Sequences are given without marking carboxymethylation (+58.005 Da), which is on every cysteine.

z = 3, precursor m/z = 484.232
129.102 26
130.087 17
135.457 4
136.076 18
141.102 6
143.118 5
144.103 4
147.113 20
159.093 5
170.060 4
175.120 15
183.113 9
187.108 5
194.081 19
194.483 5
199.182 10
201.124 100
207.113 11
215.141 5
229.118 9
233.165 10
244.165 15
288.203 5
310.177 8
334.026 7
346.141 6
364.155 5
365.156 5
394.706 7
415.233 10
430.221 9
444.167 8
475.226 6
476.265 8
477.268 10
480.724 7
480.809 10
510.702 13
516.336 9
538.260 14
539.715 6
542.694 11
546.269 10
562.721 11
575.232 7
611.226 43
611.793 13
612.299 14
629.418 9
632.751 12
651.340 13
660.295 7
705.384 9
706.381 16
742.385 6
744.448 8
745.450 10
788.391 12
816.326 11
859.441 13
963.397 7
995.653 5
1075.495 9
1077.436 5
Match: DLFSEAHS(+27.99)EFLK
Estimated confidence: strong, 85%
Other possibilities: none in contention
Formula: C66H95N15O22 | Calculated monoisotopic mass: 1449.6776 Da | Share of listed intensity explained: 39% | Observed mass: 1449.674 Da | Order not fixed by the main ion series: D1-L2, S4-E5, S8-L11
Identified fragments:
- 147.113: y1
- 651.340: y5
- 788.391: y6
- 394.706: y6²⁺
- 859.441: y7
- 430.221: y7²⁺
- 1075.495: y9
- 538.260: y9²⁺
- 611.793: y10²⁺
- 229.118: b2
- 129.102: y1-H2O
- 130.087: y1-NH3
- 201.124: a2
- 346.141: int(FSE-H2O)
- 364.155: int(FSE)
- 612.299: y10²⁺ 13C

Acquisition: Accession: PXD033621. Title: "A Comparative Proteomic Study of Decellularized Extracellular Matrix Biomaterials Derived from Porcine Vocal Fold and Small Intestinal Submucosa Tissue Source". Sample species: Sus scrofa. The study compares the proteomes of decellularized extracellular matrix (dECM) biomaterials from two porcine tissue sources. Native vocal fold tissue, vocal fold dECM, and a commercial small intestinal submucosa dECM were each analysed in six runs. Sample conditions: material: vocal fold; treatment: decellularized. Proteins were proteolysed with trypsin. Acquired on Orbitrap Fusion.